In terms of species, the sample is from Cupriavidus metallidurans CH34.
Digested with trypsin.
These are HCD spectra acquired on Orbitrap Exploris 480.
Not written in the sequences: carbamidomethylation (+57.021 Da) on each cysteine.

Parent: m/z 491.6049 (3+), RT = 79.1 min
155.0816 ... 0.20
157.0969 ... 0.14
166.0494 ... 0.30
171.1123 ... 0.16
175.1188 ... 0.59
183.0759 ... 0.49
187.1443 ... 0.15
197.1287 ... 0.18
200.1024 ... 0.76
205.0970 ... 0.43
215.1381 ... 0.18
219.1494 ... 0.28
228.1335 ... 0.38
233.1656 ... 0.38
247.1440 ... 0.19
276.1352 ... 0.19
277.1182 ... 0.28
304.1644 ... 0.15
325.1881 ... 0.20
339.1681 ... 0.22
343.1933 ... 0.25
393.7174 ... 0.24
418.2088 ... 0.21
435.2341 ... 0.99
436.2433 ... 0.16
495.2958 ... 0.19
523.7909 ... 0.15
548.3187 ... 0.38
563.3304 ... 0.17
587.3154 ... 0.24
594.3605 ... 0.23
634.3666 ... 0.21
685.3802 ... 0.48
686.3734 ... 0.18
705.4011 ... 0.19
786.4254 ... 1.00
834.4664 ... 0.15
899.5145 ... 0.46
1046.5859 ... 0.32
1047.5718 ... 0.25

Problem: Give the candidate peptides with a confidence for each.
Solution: {"AQAGVFITHIPYR": 0.99}

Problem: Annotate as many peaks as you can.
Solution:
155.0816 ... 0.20 [unassigned]
157.0969 ... 0.14 [internal GV]
166.0494 ... 0.30 [unassigned]
171.1123 ... 0.16 [unassigned]
175.1188 ... 0.59 [y1]
183.0759 ... 0.49 [b2-NH3]
187.1443 ... 0.15 [internal IT-CO]
197.1287 ... 0.18 [internal IT-H2O]
200.1024 ... 0.76 [b2]
205.0970 ... 0.43 [unassigned]
215.1381 ... 0.18 [internal IT]
219.1494 ... 0.28 [internal VF-CO]
228.1335 ... 0.38 [internal AGV]
233.1656 ... 0.38 [unassigned]
247.1440 ... 0.19 [internal VF]
276.1352 ... 0.19 [unassigned]
277.1182 ... 0.28 [unassigned]
304.1644 ... 0.15 [internal GVF]
325.1881 ... 0.20 [unassigned]
339.1681 ... 0.22 [unassigned]
343.1933 ... 0.25 [y5(2+)]
393.7174 ... 0.24 [y6(2+)]
418.2088 ... 0.21 [y3-NH3]
435.2341 ... 0.99 [y3]
436.2433 ... 0.16 [unassigned]
495.2958 ... 0.19 [unassigned]
523.7909 ... 0.15 [y8(2+)]
548.3187 ... 0.38 [y4]
563.3304 ... 0.17 [unassigned]
587.3154 ... 0.24 [unassigned]
594.3605 ... 0.23 [unassigned]
634.3666 ... 0.21 [unassigned]
685.3802 ... 0.48 [y5]
686.3734 ... 0.18 [unassigned]
705.4011 ... 0.19 [unassigned]
786.4254 ... 1.00 [y6]
834.4664 ... 0.15 [unassigned]
899.5145 ... 0.46 [y7]
1046.5859 ... 0.32 [y8]
1047.5718 ... 0.25 [unassigned]
Likely interfering peptide: FGAAAFAGLR (2+), giving b2 205.10, b3 276.14, y5 563.33, y6 634.37, y7 705.40